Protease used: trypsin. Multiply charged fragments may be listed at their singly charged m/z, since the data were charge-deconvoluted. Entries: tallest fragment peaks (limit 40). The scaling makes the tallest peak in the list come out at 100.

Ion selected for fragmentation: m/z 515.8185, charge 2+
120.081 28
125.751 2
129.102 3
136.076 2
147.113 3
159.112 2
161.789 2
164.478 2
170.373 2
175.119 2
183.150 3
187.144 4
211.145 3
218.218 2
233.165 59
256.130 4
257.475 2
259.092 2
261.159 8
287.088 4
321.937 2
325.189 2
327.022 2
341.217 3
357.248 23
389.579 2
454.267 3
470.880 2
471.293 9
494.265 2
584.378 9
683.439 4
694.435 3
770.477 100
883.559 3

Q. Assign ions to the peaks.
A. 147.113 y1 +K; 357.248 y3 +PI; 471.293 y4 +N; 584.378 y5 +I; 683.439 y6 +V; 770.477 y7 +S; 883.559 y8 +I; 261.159 b2 +FI; 129.102 y1-H2O; 454.267 y4-NH3; 233.165 a2; 183.150 internal PI-CO; 211.145 internal PI; 325.189 internal INP; 120.081 immonium F

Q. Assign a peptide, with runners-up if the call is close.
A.
#1 FISVINPIK: confident

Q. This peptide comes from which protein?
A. Trafficking protein particle complex subunit 10 (LOC118278177, A0A9R0DH77, Spodoptera frugiperda), residues 159 to 167 (shared; other genes: 2).

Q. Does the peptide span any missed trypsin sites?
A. None present.

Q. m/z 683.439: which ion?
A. The ion y6 accounts for m/z 683.439: the last 6 residues (VINPIK), charge 1+.